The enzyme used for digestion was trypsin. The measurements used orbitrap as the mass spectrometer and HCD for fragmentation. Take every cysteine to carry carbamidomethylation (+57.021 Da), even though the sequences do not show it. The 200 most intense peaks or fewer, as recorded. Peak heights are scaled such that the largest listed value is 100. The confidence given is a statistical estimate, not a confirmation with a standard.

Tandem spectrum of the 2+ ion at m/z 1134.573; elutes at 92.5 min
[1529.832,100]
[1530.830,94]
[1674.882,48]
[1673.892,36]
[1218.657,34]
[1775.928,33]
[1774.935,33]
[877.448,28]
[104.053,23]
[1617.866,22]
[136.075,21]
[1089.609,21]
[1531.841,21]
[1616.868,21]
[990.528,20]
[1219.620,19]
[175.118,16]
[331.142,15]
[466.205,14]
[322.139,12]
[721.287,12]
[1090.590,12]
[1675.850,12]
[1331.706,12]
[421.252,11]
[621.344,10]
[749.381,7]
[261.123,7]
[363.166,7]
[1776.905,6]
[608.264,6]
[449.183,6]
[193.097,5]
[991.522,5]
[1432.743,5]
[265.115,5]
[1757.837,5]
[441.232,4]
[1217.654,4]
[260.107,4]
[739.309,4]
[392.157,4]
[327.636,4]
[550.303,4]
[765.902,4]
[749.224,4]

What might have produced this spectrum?
AAMGYTGSPTIEVLQQAQ(+0.98)FVR
Estimated confidence: confident
Other candidates: none in contention

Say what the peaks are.
- immonium M, 104.053
- immonium Y, 136.075
- y1, 175.118
- internal AMG, 260.107
- internal GYT, 322.139
- b4, 331.142
- y3, 421.252
- internal PTIE, 441.232
- y4, 550.303
- y5, 621.344
- b8-H2O, 721.287
- b8, 739.309
- y6, 749.381
- y7, 877.448
- y8, 990.528
- y9, 1089.609
- y10, 1218.657
- y11, 1331.706
- y13, 1529.832
- y13 iso1, 1530.830
- y13 iso2, 1531.841
- y14, 1616.868
- y14 iso1, 1617.866
- y15, 1673.892
- y15 iso1, 1674.882
- y16, 1774.935
- y16 iso1, 1775.928

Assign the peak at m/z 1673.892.
m/z 1673.892: y15, the last 15 residues (GSPTIEVLQQAQFVR), charge 1+.